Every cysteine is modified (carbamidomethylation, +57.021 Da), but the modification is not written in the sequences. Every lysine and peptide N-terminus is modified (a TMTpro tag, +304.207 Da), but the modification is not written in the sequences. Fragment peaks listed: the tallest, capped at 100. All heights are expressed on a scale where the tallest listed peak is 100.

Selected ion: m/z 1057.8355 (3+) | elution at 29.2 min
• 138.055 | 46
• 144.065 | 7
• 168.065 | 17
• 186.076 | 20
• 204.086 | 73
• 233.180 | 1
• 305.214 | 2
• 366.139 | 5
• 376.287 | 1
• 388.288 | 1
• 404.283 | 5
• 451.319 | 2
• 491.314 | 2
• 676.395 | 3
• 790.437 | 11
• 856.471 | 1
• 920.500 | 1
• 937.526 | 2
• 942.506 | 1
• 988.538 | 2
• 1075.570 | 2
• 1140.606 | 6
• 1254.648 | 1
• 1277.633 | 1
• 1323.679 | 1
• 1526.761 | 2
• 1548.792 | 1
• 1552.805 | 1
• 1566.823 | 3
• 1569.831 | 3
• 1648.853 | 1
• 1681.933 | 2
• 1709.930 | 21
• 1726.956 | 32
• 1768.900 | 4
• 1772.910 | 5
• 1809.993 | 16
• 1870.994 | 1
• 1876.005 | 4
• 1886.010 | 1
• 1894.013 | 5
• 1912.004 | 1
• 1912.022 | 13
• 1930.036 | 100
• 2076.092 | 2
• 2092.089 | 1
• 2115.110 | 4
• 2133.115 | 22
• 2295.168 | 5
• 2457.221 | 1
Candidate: VSGQNPTSSN[Glycan:HexNAc4Hex3Fuc1]K
Probability: 90%
Modifications: an N-glycan of composition HexNAc4Hex3Fuc1 on N10; Molecular formula: C116[13C]14H217N21[15N]4O64; Matched intensity: 78%; Cleavages seen: 7 of 10; Source protein: Thy-1 membrane glycoprotein (Thy1, P01830); Species: Rattus norvegicus; Neutral mass: 3170.485 Da
Assigned peaks: ox HexNAc fragment 138.06 | ox HexNAc fragment 144.07 | ox HexNAc-2H2O 168.07 | ox HexNAc-H2O 186.08 | ox HexNAc 204.09 | intact tag 305.21 | ox HexHexNAc 366.14 | a1 376.29 | b1 404.28 | y1 451.32 | b2 491.31 | b4 676.40 | b5 790.44 | y6-NH3 920.50 | y6 937.53 | b7 988.54 | b8 1075.57 | y10 1323.68 | Y0 1726.96 | Y1 1930.04 | Y1+Fuc 2076.09 | Y2 2133.12 | Y3 2295.17 | Y4 2457.22

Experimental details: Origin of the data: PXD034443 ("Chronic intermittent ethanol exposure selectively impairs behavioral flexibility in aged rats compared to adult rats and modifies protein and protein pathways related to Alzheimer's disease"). The sample comes from Rattus norvegicus. Sample conditions: material: hippocampus; time: aged (70 weeks old at start); tmt mix: ethanol gavage and water gavage rats; fraction: 2. The digestion used trypsin. Mass spectrometer: Q Exactive HF.